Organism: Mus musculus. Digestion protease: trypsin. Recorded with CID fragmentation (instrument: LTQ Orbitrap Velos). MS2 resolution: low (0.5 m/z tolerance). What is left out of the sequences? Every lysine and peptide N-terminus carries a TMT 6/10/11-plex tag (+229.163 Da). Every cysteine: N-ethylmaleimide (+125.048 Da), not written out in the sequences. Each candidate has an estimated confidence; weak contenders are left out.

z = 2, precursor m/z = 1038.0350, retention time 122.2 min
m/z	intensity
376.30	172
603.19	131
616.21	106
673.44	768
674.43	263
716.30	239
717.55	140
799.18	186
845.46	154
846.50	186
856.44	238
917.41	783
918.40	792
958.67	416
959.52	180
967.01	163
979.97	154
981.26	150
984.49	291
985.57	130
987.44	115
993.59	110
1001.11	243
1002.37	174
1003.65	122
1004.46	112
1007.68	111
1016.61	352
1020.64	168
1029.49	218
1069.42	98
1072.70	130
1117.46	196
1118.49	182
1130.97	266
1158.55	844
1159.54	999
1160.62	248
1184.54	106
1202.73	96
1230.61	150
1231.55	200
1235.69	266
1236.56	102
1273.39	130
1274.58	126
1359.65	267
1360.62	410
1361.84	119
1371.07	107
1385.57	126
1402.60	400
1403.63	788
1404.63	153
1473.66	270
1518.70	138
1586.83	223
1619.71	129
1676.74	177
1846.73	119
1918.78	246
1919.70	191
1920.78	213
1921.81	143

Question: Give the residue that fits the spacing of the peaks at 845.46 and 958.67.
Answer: Taking the difference yields 113.21, in agreement with leucine or isoleucine (L/I), residue mass 113.08.

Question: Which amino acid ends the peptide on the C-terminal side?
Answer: Arginine, R.

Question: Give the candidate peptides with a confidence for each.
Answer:
1. GLGTDEDSLIEIICSR | 99%

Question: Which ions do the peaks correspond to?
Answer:
m/z 603.19: y4
m/z 716.30: y5
m/z 845.46: y6
m/z 958.67: y7
m/z 1158.55: y9
m/z 1402.60: y11
m/z 673.44: b5
m/z 917.41: b7
m/z 1004.46: b8
m/z 1117.46: b9
m/z 1230.61: b10
m/z 1359.65: b11
m/z 674.43: b5 isotope
m/z 959.52: y7 isotope

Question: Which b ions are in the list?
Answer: b5, b7, b8, b9, b10 and b11.